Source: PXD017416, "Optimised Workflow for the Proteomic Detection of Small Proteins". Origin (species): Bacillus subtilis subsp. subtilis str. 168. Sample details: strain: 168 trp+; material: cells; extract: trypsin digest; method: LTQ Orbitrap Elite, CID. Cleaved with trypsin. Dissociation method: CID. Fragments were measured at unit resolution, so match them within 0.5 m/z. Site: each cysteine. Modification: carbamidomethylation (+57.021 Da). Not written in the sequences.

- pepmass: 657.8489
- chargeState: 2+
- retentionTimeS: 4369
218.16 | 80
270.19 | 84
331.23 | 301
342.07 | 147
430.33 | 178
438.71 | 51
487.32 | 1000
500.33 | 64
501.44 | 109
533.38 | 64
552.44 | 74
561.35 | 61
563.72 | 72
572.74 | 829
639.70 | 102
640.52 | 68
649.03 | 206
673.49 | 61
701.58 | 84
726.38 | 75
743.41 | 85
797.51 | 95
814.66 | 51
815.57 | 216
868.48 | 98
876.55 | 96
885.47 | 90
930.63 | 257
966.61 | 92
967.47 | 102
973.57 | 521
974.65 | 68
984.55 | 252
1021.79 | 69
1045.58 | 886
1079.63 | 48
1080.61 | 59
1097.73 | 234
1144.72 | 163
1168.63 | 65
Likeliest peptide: GLVDDNEAAVIAK, 99%
Mods: none | Elemental formula: C56H95N15O21 | Monoisotopic mass: 1313.6827 Da | Cleavages seen: 11 of 12 | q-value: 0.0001 | From protein: Cytochrome c-551 (cccB, O34594) | Species: Bacillus subtilis | Observed mass: 1313.683 Da | Order not fixed by the main ion series: G1-L2
Fragment annotation: y_2 at 218.16, b_3 at 270.19, y_3 at 331.23, y_4 at 430.33, b_5 at 500.33, y_5 at 501.44, y_6 or y_11++ at 572.74, p-H2O++ at 649.03, y_7 at 701.58, b_7-NH3 at 726.38, b_7 at 743.41, b_8-NH3 or y_8-H2O at 797.51, b_8 at 814.66, y_8 at 815.57, b_9-NH3 at 868.48, b_9 at 885.47, y_9 at 930.63, b_10-H2O at 966.61, b_10-NH3 at 967.47, b_10 at 984.55, y_10 at 1045.58, b_11-H2O at 1079.63, b_11-NH3 at 1080.61, b_11 at 1097.73, y_11 at 1144.72, b_12 at 1168.63